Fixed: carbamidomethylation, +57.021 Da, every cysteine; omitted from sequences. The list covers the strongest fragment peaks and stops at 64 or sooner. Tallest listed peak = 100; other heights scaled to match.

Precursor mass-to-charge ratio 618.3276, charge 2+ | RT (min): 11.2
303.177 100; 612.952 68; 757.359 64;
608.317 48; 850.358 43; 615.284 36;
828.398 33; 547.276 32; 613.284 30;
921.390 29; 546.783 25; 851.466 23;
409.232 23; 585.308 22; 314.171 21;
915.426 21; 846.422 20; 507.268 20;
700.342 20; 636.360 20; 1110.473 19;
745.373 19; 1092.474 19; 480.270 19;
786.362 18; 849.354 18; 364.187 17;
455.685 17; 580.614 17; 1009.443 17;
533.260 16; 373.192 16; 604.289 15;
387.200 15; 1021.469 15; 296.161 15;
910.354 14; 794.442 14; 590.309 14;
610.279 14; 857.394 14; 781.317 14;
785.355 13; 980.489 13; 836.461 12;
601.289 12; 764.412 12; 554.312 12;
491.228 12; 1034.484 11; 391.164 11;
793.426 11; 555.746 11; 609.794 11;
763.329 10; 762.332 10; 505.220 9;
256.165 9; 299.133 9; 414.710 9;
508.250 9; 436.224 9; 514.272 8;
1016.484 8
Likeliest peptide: AALESQGVAPHR
Confidence: 0.90
Modified residues: none
Calculated monoisotopic mass: 1234.6418 Da
Explained intensity: 7%
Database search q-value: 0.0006
Protein: Peptidase family M22, nonpeptidase-like protein (MXAN_2559, Q1D995)
Protein positions: 182-193
Taxon: Myxococcus xanthus
Neutral mass: 1234.641 Da
Order not fixed by the main ion series: A1-L3, E4-S5, G7-V8, P10-R12
Assignments: y3 = 409.232; y4 = 480.270; y6 = 636.360; y7 = 764.412; y9 = 980.489; b3 = 256.165
Probably mixed in: DAEHRGDEVTHTAFNR, charge 3, m/z 618.95; its peaks: y4 = 507.268; y5 = 608.317; y6 = 745.373; b7 = 781.317; y7 = 846.422

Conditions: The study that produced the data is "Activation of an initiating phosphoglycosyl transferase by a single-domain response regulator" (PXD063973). Sample species: Myxococcus xanthus DK 1622. Digestion was done with trypsin. Which instrument and fragmentation? Orbitrap Exploris 480 and HCD.